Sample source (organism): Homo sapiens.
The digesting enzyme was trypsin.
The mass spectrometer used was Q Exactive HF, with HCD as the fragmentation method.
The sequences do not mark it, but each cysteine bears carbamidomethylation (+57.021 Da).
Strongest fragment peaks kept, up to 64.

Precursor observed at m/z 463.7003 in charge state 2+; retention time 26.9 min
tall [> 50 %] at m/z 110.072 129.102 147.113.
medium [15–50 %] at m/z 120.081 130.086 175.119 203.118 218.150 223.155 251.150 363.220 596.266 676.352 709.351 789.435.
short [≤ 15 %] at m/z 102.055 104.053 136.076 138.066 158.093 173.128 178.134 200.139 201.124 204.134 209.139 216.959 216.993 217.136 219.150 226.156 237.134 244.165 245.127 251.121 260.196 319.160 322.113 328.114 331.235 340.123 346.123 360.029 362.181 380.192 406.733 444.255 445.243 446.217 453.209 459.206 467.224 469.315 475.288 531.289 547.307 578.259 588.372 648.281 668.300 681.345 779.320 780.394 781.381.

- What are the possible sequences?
  #1 FMEEENK 0.90

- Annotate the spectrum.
  147.11 is y1; 648.28 is y5; 779.32 is y6; 129.10 is y1-18; 130.09 is y1-17; 251.12 is a2; 102.06 is immonium E; 104.05 is immonium M; 120.08 is immonium F

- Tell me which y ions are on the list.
  y1, y5 and y6.

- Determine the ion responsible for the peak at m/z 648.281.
  The identity of the m/z 648.281 peak is y5: the last 5 residues (EEENK), charge 1+.